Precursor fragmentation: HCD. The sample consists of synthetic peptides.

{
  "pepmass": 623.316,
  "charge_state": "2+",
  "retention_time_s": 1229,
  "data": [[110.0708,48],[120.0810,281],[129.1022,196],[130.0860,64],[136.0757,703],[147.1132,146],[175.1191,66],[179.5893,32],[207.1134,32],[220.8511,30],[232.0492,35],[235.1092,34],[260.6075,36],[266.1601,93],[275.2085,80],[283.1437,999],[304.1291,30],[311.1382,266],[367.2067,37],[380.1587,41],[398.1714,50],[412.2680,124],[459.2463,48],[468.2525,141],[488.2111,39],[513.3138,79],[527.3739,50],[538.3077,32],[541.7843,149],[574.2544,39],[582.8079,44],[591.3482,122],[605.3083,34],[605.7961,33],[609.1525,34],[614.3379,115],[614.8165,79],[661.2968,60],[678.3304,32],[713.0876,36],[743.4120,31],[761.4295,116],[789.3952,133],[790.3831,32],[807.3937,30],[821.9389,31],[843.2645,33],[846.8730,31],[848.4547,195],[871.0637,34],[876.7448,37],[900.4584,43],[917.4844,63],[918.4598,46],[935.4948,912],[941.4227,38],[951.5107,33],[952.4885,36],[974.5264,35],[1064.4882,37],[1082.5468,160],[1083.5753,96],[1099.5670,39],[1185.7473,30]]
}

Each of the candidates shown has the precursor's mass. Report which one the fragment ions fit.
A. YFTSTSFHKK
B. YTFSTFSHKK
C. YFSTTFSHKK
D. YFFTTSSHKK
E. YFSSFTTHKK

E
Counting the matched b and y ions gives 8 for A, 5 for B, 10 for C, 8 for D and 12 for E.

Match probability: 99%
Annotated peaks:
110.07 H immonium
120.08 F immonium
129.10 y1-18
130.09 y1-17
136.08 Y immonium
147.11 y1
207.11 int FS-28
235.11 int FS
266.16 int HK
275.21 y2
283.14 a2
311.14 b2
367.21 int THK
380.16 b3-18
398.17 b3
412.27 y3
459.25 y8-18^2
468.25 y8^2
513.31 y4
541.78 y9^2
743.41 y6-18
761.43 y6
848.45 y7
917.48 y8-18
918.46 y8-17
935.49 y8
1082.55 y9